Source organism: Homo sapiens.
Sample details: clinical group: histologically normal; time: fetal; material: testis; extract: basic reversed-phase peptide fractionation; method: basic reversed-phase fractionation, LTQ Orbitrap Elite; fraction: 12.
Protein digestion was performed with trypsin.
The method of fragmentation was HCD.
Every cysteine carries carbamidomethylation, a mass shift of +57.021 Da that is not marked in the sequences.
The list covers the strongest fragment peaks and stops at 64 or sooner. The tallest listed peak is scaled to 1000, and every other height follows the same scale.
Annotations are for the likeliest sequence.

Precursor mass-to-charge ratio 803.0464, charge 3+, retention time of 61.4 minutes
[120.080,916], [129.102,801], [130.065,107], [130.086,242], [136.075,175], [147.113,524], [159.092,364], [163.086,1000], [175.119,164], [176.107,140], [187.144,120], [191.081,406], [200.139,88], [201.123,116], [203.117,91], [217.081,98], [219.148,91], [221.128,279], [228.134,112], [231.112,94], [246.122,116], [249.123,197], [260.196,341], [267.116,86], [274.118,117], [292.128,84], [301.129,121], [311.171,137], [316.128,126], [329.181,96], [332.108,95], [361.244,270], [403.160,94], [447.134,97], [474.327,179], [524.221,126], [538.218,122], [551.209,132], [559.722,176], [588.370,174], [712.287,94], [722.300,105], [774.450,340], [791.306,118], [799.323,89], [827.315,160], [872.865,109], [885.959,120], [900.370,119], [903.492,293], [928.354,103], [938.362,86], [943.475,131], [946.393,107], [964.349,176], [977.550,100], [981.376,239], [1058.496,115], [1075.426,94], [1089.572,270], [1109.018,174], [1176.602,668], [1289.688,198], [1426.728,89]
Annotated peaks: [(120.080, "Imm-F"), (129.102, "y1-H2O"), (130.086, "y1-NH3"), (147.113, "y1"), (159.092, "Imm-W"), (163.086, "a1"), (191.081, "b1"), (200.139, "NL-CO internal"), (201.123, "LS internal"), (217.081, "TD internal"), (228.134, "NL internal"), (260.196, "y2"), (274.118, "b2-H2O"), (292.128, "b2"), (301.129, "WN internal"), (311.171, "NLT-H2O internal"), (316.128, "WE internal"), (329.181, "NLT internal"), (332.108, "TDD internal"), (361.244, "y3"), (403.160, "SWE internal"), (447.134, "TDDD internal"), (474.327, "y4"), (551.209, "b9-NH3++"), (559.722, "b9++"), (588.370, "y5"), (774.450, "y6"), (885.959, "y14++"), (903.492, "y7"), (943.475, "y15++"), (964.349, "b8-NH3"), (981.376, "b8"), (1058.496, "y17++"), (1089.572, "y8"), (1109.018, "y18++"), (1176.602, "y9"), (1289.688, "y10")]
Best hit: [Carbamyl]-FTDDDKTDHLSWEWNLTIK
Probability correct: 99%
Modifications: carbamylation on the N-terminus
Molecular formula: C108H155N27O36
Theoretical neutral mass: 2406.1128 Da
Mass error: +1.9 ppm
Intensity explained: 75%
Backbone bonds with an ion: 15 of 18
Precursor neutral mass: 2406.117 Da